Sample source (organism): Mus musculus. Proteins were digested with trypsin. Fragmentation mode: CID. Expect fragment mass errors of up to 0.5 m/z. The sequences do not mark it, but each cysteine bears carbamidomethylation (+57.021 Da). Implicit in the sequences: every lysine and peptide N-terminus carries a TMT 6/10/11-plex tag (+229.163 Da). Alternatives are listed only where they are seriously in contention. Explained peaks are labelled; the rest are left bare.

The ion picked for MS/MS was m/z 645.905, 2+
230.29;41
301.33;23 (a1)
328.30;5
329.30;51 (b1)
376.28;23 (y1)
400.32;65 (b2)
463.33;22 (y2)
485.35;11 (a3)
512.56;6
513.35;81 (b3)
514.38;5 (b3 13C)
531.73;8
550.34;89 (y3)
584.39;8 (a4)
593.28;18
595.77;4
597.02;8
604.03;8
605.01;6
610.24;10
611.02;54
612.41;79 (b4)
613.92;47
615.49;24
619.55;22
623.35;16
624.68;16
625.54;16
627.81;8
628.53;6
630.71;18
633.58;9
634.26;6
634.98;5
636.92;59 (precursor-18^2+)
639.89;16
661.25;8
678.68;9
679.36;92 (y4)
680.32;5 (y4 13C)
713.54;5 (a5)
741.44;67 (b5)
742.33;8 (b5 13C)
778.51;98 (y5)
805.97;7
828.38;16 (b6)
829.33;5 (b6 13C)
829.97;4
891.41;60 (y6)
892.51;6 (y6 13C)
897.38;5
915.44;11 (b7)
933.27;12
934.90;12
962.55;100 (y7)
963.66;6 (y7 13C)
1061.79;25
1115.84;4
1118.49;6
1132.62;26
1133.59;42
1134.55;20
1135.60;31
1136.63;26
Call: VALVESSK 0.99
Modified residues: only the fixed ones; Calculated monoisotopic mass: 1289.7960 Da; Intensity explained: 62%; Backbone bonds with an ion: 7 of 7; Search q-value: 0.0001; Neutral mass: 1289.795 Da; Residues the ladder does not order: none